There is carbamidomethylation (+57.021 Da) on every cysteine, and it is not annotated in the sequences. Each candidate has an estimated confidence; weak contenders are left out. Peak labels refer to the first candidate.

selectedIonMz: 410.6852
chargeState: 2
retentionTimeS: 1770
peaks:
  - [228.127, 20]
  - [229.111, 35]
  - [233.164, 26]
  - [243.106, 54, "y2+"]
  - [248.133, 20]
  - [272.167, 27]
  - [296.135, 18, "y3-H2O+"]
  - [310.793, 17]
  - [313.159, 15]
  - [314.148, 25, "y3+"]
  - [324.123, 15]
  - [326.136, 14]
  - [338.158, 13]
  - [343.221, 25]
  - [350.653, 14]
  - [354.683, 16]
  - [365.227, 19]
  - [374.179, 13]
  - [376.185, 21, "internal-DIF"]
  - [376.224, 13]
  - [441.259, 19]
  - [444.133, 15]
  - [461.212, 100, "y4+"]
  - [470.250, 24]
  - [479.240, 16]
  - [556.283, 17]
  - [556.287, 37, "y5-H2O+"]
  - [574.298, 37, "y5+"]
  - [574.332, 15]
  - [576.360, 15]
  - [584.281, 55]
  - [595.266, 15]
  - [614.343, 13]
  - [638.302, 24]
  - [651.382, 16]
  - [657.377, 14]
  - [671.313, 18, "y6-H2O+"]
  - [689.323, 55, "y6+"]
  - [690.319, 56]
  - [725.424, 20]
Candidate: MDIFAHS
P(correct): 99%
Modified residues: none; Molecular formula: C36H53N9O11S; Intensity explained: 37%; Bond coverage: 5 of 6; Protein match: Ribonuclease D (CCNA_03717, A0A0H3CFR3); Protein positions: 199-205; Taxon: Caulobacter vibrioides; Precursor neutral mass: 819.356 Da; Peptide ends: one end was not made by the enzyme; Order taken from the database: H6-S7

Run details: Sample species: Caulobacter vibrioides NA1000. Sample conditions: strain: NA1000; medium: PYE. Protease used: trypsin. Instrument of acquisition: timsTOF Pro.